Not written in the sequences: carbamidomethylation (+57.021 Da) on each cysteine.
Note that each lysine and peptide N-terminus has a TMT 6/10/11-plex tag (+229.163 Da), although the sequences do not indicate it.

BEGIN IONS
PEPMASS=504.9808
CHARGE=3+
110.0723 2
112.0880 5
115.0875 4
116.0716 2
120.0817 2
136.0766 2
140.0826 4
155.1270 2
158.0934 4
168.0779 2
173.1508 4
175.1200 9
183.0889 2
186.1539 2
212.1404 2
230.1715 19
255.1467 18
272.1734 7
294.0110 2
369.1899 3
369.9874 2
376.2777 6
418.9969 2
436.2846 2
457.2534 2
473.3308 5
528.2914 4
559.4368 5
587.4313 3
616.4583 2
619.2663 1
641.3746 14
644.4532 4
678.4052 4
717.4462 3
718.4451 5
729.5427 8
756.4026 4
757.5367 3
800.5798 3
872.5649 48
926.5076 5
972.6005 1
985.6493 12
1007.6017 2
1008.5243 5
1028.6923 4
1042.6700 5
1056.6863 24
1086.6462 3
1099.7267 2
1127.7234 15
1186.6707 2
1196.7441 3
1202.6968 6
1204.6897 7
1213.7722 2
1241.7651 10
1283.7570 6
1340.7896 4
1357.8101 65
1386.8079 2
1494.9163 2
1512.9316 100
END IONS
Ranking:
* KGLDLAANPR (very strong)
Mods: only the fixed ones
Formula: C61[13C]8H119N17[15N]2O18
Calculated mass: 1511.9190 Da
Error: +1.1 ppm
Backbone bonds with an ion: 9 of 9
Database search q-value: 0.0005
Protein's organism: Cupriavidus necator
Precursor neutral mass: 1511.921 Da
Residues the ladder does not order: none
Fragment ions: {"R-NH3 immonium": 112.09, "y1-NH3": 158.09, "y1": 175.12, "intact tag": 230.17, "y2-NH3": 255.15, "y2": 272.17, "y3-NH3": 369.19, "y4": 457.25, "y5": 528.29, "a1": 559.44, "b1": 587.43, "a2": 616.46, "y6": 641.37, "b2": 644.45, "a3": 729.54, "y7": 756.40, "b3": 757.54, "b4": 872.56, "y9": 926.51, "b5": 985.65, "a6": 1028.69, "b6": 1056.69, "a7": 1099.73, "b7": 1127.72, "a8": 1213.77, "b8": 1241.77, "parent": 1512.93}

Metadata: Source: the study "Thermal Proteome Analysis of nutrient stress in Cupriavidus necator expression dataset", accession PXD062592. The material is from Cupriavidus necator H16. Recorded for this sample: strain: H16; material: cells. Protease for the digest: trypsin. The experiment used Q Exactive as its mass spectrometer. Where isotope peaks gave a fragment's charge, it was converted to its singly charged m/z.